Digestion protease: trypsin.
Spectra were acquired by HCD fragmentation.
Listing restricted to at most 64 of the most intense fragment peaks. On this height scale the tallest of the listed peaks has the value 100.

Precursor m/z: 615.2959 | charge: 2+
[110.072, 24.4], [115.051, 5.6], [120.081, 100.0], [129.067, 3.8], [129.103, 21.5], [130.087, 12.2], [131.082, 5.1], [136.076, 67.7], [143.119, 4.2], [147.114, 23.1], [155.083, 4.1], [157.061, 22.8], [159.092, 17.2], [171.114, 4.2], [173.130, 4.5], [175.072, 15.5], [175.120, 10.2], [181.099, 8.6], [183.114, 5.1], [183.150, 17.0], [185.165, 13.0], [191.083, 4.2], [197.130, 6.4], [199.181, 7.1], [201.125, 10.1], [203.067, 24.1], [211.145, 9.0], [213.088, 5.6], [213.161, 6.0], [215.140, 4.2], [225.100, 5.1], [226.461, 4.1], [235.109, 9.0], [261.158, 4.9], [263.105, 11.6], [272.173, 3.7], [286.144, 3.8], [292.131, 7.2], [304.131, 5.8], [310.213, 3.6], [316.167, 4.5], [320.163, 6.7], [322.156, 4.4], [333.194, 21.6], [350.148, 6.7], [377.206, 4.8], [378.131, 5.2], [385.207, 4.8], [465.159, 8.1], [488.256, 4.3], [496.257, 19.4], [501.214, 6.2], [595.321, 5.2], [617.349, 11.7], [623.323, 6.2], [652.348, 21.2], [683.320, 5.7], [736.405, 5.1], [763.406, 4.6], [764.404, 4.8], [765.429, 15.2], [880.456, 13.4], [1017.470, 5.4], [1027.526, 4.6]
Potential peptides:
1. SDFDLGVYWK, 50%
2. SDFDIGVYWK, 50%
The I/L forms fit the peaks equally well.
Measured neutral mass: 1228.577 Da
Marked peaks for the first candidate:
[110.072, 24.4] none, [115.051, 5.6] none, [120.081, 100.0] imm(F), [129.067, 3.8] none, [129.103, 21.5] y1-H2O, [130.087, 12.2] y1-NH3, [131.082, 5.1] none, [136.076, 67.7] imm(Y), [143.119, 4.2] internal-LG-CO, [147.114, 23.1] y1, [155.083, 4.1] none, [157.061, 22.8] none, [159.092, 17.2] imm(W), [171.114, 4.2] internal-LG, [173.130, 4.5] none, [175.072, 15.5] a2, [175.120, 10.2] none, [181.099, 8.6] none, [183.114, 5.1] none, [183.150, 17.0] none, [185.165, 13.0] none, [191.083, 4.2] none, [197.130, 6.4] none, [199.181, 7.1] none, [201.125, 10.1] none, [203.067, 24.1] b2, [211.145, 9.0] none, [213.088, 5.6] none, [213.161, 6.0] none, [215.140, 4.2] none, [225.100, 5.1] none, [226.461, 4.1] none, [235.109, 9.0] internal-DF-CO, [261.158, 4.9] none, [263.105, 11.6] internal-DF, [272.173, 3.7] none, [286.144, 3.8] none, [292.131, 7.2] none, [304.131, 5.8] none, [310.213, 3.6] none, [316.167, 4.5] y2-NH3, [320.163, 6.7] internal-GVY, [322.156, 4.4] internal-YW-CO, [333.194, 21.6] y2, [350.148, 6.7] internal-YW, [377.206, 4.8] none, [378.131, 5.2] internal-DFD, [385.207, 4.8] internal-DLGV, [465.159, 8.1] b4, [488.256, 4.3] none, [496.257, 19.4] y3, [501.214, 6.2] none, [595.321, 5.2] y4, [617.349, 11.7] none, [623.323, 6.2] none, [652.348, 21.2] y5, [683.320, 5.7] none, [736.405, 5.1] none, [763.406, 4.6] none, [764.404, 4.8] none, [765.429, 15.2] y6, [880.456, 13.4] y7, [1017.470, 5.4] none, [1027.526, 4.6] y8